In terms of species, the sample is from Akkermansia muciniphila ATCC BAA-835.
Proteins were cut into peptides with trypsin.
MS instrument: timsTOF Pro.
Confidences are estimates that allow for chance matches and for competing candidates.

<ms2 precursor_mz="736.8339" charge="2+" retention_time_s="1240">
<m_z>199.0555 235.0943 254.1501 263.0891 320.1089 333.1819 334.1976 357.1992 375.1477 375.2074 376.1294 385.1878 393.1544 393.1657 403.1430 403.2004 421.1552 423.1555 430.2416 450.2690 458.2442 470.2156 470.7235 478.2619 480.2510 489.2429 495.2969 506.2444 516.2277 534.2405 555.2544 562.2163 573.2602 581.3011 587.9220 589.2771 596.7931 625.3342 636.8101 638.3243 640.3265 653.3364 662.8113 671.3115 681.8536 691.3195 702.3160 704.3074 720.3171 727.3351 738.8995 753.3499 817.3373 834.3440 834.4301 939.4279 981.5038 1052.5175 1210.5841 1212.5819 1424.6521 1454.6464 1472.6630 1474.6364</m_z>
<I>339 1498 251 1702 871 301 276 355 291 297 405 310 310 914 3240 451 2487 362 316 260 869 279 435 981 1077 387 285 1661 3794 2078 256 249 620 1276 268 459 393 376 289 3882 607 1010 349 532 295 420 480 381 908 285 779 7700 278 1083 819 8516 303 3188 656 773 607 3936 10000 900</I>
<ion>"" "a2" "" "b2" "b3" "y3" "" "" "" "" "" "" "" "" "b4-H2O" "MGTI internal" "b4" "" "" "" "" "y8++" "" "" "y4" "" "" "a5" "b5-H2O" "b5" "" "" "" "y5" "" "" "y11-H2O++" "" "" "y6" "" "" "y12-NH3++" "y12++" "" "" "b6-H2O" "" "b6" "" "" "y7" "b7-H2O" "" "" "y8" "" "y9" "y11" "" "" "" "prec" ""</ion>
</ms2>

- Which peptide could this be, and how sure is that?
  MMGTIWDGTFTGR
Estimated confidence: 0.99

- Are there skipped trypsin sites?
  Zero.

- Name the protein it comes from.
  Uncharacterized protein (Amuc_1828, B2UN35), residues 843 to 855.